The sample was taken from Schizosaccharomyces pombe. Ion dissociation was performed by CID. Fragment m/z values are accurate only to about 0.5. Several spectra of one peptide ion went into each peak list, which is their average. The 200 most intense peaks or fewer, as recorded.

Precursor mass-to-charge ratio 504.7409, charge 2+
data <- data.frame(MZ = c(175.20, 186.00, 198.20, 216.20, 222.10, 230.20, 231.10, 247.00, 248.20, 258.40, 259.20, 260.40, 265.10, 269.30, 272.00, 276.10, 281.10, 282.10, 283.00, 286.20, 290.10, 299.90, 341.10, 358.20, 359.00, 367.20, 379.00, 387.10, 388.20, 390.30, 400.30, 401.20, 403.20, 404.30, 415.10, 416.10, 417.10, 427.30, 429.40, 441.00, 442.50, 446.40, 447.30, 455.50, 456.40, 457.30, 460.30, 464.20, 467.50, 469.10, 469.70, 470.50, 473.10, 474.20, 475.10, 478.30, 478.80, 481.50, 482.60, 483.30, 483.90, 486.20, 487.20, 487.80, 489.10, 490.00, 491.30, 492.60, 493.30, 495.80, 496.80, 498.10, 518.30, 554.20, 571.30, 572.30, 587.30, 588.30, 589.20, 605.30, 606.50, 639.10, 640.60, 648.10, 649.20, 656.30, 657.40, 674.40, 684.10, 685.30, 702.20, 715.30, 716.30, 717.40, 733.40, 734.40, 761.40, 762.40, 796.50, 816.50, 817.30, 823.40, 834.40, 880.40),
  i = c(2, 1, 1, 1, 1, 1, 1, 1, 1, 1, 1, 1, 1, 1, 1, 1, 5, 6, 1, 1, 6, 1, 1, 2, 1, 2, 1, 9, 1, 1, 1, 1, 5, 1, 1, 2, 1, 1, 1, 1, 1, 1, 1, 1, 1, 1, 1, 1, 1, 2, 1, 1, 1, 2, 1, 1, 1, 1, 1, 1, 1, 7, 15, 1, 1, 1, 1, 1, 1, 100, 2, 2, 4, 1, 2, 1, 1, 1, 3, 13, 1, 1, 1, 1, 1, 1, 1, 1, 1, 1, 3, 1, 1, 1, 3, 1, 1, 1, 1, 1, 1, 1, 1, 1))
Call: QFQSDIDR (99%)
Calculated monoisotopic mass: 1007.4672 Da; Share of listed intensity explained: 64%; Order taken from the database: Q1-F2, D7-R8
Peak labels: 495.80 p-H2O^2+ | 605.30 y5 | 387.10 b3-NH3 | 290.10 y2 | 403.20 y3 | 518.30 y4 | 702.20 b6-NH3 | 589.20 b5-NH3 | 733.40 y6 | 367.20 y6^2+ | 474.20 b4-NH3 | 734.40 y6 M+1 | 404.30 y3 M+1 | 388.20 b3-NH3 M+1 | 475.10 b4-NH3 M+1